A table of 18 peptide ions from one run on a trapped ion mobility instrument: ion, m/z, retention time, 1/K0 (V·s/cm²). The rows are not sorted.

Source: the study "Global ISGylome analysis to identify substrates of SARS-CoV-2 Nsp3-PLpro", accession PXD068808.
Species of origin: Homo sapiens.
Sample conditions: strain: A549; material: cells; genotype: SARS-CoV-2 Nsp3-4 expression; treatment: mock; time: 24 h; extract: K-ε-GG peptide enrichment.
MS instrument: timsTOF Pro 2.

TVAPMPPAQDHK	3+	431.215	20.9	0.742
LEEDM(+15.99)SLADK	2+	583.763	23.7	0.831
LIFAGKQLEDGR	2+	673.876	31.0	0.960
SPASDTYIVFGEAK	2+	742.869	36.4	0.951
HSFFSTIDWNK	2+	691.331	37.8	0.917
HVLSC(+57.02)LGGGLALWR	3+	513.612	41.6	0.810
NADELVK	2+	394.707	20.4	0.718
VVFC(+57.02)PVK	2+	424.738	28.6	0.730
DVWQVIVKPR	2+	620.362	37.4	0.918
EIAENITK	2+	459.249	22.2	0.750
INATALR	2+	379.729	23.4	0.713
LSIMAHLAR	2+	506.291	30.9	0.842
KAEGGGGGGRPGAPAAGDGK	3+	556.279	13.6	0.759
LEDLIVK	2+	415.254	30.8	0.767
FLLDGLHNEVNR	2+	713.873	35.4	0.984
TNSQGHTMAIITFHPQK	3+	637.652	29.9	0.861
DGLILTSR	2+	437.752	30.7	0.759
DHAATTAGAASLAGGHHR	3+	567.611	18.0	0.853